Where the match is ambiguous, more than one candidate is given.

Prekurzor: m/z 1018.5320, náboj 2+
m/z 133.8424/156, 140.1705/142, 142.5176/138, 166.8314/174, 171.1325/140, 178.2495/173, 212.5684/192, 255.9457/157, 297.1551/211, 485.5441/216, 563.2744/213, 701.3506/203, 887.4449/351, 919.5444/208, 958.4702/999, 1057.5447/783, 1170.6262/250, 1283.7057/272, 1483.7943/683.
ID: AGQPAQAELLVAWGAEPTAR
Estimated probability: 90%
Next best: none found
Mods: none
Monoisotopic mass: 2035.0487 Da
Precursor mass error: +0.4 ppm
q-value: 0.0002
Order not shown by the fragments: A1-Q6, A7-E8, G14-R20
Fragment annotation: 701.3506 = y7, 887.4449 = y8, 958.4702 = y9, 1057.5447 = y10, 1170.6262 = y11, 1283.7057 = y12, 1483.7943 = y14, 297.1551 = int. QPA

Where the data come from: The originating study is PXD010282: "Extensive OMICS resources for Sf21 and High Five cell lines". Species in the dataset: Spodoptera frugiperda and Trichoplusia ni. Sample details: strain: High Five; material: cells; extract: tryptic peptides, high pH reversed-phase prefractionated; method: MaxQuant Andromeda peak list, HCD FTMS. Protein digestion was performed with trypsin. Note that fragments of known charge are reported as if singly charged.